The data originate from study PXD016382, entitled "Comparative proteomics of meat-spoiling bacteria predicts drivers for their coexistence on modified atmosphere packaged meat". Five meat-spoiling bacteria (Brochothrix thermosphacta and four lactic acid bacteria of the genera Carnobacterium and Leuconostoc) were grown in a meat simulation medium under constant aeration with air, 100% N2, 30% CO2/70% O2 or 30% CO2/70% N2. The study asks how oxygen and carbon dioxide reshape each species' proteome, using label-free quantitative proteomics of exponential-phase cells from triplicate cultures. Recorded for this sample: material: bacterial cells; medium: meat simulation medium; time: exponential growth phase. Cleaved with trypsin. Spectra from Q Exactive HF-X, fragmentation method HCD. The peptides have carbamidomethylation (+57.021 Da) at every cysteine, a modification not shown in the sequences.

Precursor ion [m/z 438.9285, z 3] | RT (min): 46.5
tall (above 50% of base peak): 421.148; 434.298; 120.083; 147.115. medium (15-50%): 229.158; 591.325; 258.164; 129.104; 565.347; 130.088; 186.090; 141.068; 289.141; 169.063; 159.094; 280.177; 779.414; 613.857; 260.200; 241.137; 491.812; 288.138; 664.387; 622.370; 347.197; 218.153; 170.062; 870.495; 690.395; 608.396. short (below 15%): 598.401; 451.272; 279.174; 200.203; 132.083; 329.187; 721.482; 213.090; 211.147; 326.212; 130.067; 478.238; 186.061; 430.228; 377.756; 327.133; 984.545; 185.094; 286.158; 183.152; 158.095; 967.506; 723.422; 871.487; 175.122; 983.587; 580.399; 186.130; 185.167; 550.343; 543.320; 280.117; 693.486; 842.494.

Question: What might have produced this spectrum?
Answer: ANFDLRPAGIIK
Assignment confidence: 99%
Other candidates: none found

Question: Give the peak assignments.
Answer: 120.083 Imm-F | 129.104 y1-H2O | 130.088 y1-NH3 | 147.115 y1 | 158.095 a2 | 169.063 b2-NH3 | 186.090 b2 | 260.200 y2 | 377.756 y7^2 | 434.298 y8^2 | 491.812 y9^2 | 565.347 y10^2 | 598.401 y6 | 613.857 y11-NH3^2 | 622.370 y11^2

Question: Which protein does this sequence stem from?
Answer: S-adenosylmethionine synthase (metK, A0AAW9K2M7, Carnobacterium maltaromaticum), residues 343 to 354.